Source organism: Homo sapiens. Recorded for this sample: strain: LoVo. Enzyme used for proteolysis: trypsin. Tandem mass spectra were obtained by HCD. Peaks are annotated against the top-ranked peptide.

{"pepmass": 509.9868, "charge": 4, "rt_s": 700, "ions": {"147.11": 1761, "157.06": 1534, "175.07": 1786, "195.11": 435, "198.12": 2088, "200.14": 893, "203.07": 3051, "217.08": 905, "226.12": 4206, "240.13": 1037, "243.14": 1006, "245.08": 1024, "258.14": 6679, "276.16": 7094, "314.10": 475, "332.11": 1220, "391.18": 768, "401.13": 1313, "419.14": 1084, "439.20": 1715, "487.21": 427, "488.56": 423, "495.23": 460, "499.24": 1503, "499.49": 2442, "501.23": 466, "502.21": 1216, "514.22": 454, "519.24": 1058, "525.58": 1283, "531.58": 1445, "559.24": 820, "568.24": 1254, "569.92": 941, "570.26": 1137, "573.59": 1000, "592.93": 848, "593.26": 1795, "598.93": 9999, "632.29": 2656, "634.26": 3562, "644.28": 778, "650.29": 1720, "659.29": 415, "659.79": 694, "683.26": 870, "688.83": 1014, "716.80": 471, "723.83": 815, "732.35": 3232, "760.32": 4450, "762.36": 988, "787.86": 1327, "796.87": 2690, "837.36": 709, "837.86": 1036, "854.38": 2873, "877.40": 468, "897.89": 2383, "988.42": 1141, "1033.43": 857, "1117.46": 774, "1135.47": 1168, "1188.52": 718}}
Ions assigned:
mz,ion
147.11,y1 +K
276.16,y2 +E
391.18,y3 +D
519.24,y4 +Q
634.26,y5 +D
762.36,y6 +K
877.40,y7 +D
439.20,y7^2
1135.47,y9 +EE
568.24,y9^2
632.29,y10^2 +K
688.83,y11^2 +I
732.35,y12^2 +S
488.56,y12^3
796.87,y13^2 +E
531.58,y13^3
854.38,y14^2 +D
569.92,y14^3
897.89,y15^2 +S
598.93,y15^3
243.14,b2 +(carb)-AK
258.14,y2-H2O
501.23,y4-H2O
502.21,y4-NH3
988.42,y8-H2O
1117.46,y9-H2O
723.83,y12-NH3^2
787.86,y13-H2O^2
226.12,b2-NH3
175.07,int. SD-CO
203.07,int. SD
217.08,int. ES
245.08,int. DE
314.10,int. SDE-H2O
332.11,int. SDE
419.14,int. SDES
487.21,int. DKDQ
570.26,y14^3 M+1
Sequence: (carb)-AKSDESIKEEDKDQDEK (0.99)
Mods: carbamylation on the N-terminus
Monoisotopic mass: 2035.9182 Da
Share of listed intensity explained: 71%
Cleavages seen: 14 of 16
Species: Homo sapiens
Stretches of unproven order: A1-K2